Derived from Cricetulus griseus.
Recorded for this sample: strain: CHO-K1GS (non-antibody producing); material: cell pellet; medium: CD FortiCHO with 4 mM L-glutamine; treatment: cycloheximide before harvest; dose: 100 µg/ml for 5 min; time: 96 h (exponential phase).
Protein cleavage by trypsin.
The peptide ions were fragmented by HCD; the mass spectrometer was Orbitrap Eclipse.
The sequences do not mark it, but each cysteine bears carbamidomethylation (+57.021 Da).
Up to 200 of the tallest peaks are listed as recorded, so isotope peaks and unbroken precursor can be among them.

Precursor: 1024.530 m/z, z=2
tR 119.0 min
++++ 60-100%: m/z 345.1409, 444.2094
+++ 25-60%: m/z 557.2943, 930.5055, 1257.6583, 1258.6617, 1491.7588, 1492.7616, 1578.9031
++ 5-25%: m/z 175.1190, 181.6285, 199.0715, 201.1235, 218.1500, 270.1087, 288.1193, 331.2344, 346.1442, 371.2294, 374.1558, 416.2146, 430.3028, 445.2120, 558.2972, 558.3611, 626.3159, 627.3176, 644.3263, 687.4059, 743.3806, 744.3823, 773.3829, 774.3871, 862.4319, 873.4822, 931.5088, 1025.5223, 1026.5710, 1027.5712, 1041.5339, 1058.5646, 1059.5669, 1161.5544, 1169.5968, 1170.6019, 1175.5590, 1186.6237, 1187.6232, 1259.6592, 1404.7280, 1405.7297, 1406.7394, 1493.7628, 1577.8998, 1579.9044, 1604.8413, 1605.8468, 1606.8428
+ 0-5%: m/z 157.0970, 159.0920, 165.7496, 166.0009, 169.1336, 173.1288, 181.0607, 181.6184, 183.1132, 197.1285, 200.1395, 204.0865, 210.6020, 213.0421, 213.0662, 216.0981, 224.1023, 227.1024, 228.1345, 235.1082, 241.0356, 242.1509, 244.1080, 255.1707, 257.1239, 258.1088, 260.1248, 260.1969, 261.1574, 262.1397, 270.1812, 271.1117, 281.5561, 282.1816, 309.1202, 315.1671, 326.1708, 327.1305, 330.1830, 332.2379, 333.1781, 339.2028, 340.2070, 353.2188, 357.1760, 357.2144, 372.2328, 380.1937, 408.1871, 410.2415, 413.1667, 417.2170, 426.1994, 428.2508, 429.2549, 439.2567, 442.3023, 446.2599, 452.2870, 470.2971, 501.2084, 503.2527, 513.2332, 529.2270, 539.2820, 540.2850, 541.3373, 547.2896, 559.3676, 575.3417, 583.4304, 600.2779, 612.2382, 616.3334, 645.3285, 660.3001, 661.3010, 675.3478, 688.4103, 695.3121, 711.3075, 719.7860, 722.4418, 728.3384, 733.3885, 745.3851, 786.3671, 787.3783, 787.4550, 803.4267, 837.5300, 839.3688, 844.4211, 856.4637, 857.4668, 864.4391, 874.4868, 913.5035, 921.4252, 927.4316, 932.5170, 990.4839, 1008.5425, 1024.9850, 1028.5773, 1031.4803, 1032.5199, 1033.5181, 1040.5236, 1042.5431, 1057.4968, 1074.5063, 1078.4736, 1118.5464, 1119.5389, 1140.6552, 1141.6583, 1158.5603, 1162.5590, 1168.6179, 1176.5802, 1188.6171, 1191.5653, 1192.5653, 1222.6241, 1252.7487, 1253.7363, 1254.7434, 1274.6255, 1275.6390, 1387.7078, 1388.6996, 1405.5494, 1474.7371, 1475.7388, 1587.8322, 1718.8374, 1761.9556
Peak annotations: {"157.0970": "int(GV)", "159.0920": "W immonium", "199.0715": "b2-H2O", "200.1395": "y2-H2O", "201.1235": "y2-NH3", "216.0981": "int(SAG)", "218.1500": "y2", "228.1345": "int(QV)", "235.1082": "int(SF)", "244.1080": "int(GW)", "257.1239": "int(QQ)", "258.1088": "int(EQ)", "260.1248": "a3", "270.1087": "b3-H2O", "270.1812": "int(GVL)", "271.1117": "b3-H2O M+1", "288.1193": "b3", "315.1671": "int(SAGV)", "327.1305": "b4-H2O", "331.2344": "y3", "332.2379": "y3 M+1", "345.1409": "b4", "346.1442": "b4 M+1", "357.1760": "int(EQV)", "357.2144": "int(GVLS)", "416.2146": "a5", "417.2170": "a5 M+1", "426.1994": "b5-H2O", "430.3028": "y4", "444.2094": "b5", "445.2120": "b5 M+1", "501.2084": "int(QGWE)", "539.2820": "b6-H2O", "540.2850": "b6-H2O M+1", "541.3373": "y5-NH3", "557.2943": "b6", "558.2972": "b6 M+1", "558.3611": "y5", "559.3676": "y5 M+1", "616.3334": "a7", "626.3159": "b7-H2O", "627.3176": "b7-H2O M+1", "644.3263": "b7", "645.3285": "b7 M+1", "687.4059": "y6", "688.4103": "y6 M+1", "773.3829": "b8-H2O", "774.3871": "b8-H2O M+1", "844.4211": "b9-H2O", "856.4637": "y7-NH3", "862.4319": "b9", "873.4822": "y7", "874.4868": "y7 M+1", "930.5055": "y8", "931.5088": "y8 M+1", "932.5170": "y8 M+2", "990.4839": "b10", "1041.5339": "y9-NH3", "1042.5431": "y9-NH3 M+1", "1058.5646": "y9", "1059.5669": "y9 M+1", "1118.5464": "b11", "1168.6179": "y10-H2O", "1169.5968": "y10-NH3", "1170.6019": "y10-NH3 M+1", "1186.6237": "y10", "1187.6232": "y10 M+1", "1188.6171": "y10 M+2", "1257.6583": "y11", "1258.6617": "y11 M+1", "1259.6592": "y11 M+2", "1387.7078": "y12-NH3", "1404.7280": "y12", "1405.7297": "y12 M+1", "1406.7394": "y12 M+2", "1474.7371": "y13-NH3", "1475.7388": "y13-NH3 M+1", "1491.7588": "y13", "1492.7616": "y13 M+1", "1493.7628": "y13 M+2", "1587.8322": "y14-NH3", "1604.8413": "y14", "1605.8468": "y14 M+1", "1606.8428": "y14 M+2"}
Peptide call: [Acetyl]-SSAGVLSFAQQGWEQVLAK
Match probability: 99%
Not ruled out: n/a
Mods: acetylation on the N-terminus
Formula: C92H142N24O29
Bond coverage: 15 of 18
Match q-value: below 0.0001
Likely interfering peptide: YPDEAPLYEIFSQENLEDNDISDILK (3+), giving y2 260.1969, y5 575.3417, b7 786.3671, y9 1032.5199, b9 1078.4736, b10 1191.5653, y12 1388.6996